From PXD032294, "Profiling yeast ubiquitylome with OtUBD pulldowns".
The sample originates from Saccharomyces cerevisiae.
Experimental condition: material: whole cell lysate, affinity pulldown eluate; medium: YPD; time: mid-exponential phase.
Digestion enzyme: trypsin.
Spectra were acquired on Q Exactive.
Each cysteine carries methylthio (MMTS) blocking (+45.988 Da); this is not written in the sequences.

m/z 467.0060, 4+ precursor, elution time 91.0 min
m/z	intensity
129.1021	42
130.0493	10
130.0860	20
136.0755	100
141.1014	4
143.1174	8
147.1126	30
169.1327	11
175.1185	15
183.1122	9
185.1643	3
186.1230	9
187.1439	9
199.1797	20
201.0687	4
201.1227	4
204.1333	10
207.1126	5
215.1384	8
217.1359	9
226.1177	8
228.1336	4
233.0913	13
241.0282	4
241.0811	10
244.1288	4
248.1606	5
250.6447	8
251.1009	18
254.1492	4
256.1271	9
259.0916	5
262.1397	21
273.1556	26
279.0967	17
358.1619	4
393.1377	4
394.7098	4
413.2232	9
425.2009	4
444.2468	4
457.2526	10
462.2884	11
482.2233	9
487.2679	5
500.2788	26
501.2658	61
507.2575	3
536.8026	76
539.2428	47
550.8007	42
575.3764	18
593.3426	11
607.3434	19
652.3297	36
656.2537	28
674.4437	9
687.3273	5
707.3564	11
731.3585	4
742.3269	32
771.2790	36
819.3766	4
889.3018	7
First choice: SRRPYQVNVLIGGYDK
Estimated probability: 0.99
Monoisotopic mass: 1863.9955 Da; Mass error: -0.3 ppm; Intensity explained: 44%; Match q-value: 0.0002; Protein match: Proteasome subunit beta type-4 (PRE1, P22141); Precursor neutral mass: 1863.995 Da
Identified fragments:
129.1021: y1-18
130.0860: y1-17
136.0755: imm(Y)
147.1126: y1
228.1336: internal IGG
244.1288: y2-18
262.1397: y2
393.1377: internal GGYD
394.7098: b6^2
425.2009: y3
444.2468: b7^2
482.2233: y4
501.2658: b8^2
539.2428: y5
550.8007: b9^2
607.3434: b10^2
652.3297: y6